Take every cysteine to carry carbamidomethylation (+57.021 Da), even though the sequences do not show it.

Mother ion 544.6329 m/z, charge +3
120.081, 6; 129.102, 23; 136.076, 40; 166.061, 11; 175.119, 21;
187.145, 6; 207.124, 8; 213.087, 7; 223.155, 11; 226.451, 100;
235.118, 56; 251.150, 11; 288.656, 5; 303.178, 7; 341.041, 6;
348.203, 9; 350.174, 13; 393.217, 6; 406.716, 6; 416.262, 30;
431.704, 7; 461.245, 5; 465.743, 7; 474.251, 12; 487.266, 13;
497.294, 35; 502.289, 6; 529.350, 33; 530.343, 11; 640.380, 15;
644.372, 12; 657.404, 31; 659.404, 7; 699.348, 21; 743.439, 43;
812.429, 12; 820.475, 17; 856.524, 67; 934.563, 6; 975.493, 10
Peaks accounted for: 136.08 imm(Y); 175.12 y1; 303.18 y2; 350.17 b6++; 406.72 b7++; 416.26 y3; 487.27 b4; 529.35 y4; 640.38 y5-NH3; 657.40 y5; 699.35 b6; 812.43 b7; 820.48 y6; 975.49 b8
What it could be:
1. SKRDPDLYQLLQR - 0.99
Theoretical neutral mass: 1630.8791 Da
Precursor error: -1.4 ppm
Bond coverage: 8 of 12
From protein: Tachykinin-3 (TAC3, Q9UHF0)
Residues: 37-49
Residues whose order the peaks leave open: S1-D4, P5-D6

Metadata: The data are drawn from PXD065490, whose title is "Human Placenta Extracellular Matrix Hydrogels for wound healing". The sample originates from Homo sapiens. Sample conditions: material: decellularized placental extracellular matrix. Digestion: trypsin. Note that the instrument was Orbitrap Exploris 480.